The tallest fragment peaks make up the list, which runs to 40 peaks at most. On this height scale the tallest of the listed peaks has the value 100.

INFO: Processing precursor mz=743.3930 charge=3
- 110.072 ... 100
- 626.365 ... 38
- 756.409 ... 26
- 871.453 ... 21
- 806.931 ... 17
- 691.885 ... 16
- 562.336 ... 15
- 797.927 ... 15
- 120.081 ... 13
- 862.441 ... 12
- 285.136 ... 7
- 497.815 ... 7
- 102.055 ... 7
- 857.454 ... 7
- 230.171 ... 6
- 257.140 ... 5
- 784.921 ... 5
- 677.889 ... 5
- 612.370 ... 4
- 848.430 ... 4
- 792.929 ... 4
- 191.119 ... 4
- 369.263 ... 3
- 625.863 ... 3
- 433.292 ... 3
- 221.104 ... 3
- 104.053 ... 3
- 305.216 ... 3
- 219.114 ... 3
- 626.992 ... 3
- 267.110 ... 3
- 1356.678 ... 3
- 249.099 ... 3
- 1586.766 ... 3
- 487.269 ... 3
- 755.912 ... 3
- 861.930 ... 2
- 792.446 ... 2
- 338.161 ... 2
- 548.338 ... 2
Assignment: [TMTpro]-K[TMTpro]QEEQMETEHFAL, almost certain
Modifications: a TMTpro tag on the N-terminus and a TMTpro tag on K1
Elemental formula: C85[13C]14H156N20[15N]4O31S
Calculated mass: 2227.1440 Da
Share of listed intensity explained: 84%
Cleavages seen: 9 of 12
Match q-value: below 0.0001
Neutral mass: 2227.157 Da
Residues the ladder does not order: H10-L13
Explained peaks: 487.269: y4, 369.263: b1++, 433.292: b2++, 497.815: b3++, 562.336: b4++, 626.365: b5++, 691.885: b6++, 756.409: b7++, 806.931: b8++, 871.453: b9++, 797.927: b8-H2O++, 862.441: b9-H2O++, 191.119: internal-FA-CO, 219.114: internal-FA, 249.099: internal-EH-H2O, 257.140: internal-HF-CO, 267.110: internal-EH, 285.136: internal-HF, 102.055: imm(E), 104.053: imm(M), 110.072: imm(H), 120.081: imm(F), 305.216: tag ion

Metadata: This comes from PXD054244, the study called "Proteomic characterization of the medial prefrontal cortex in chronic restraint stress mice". Material from Mus musculus was analysed. The sample: material: medial prefrontal cortex. The protein sample was treated with trypsin for digestion. Spectrometer: Orbitrap Fusion Lumos.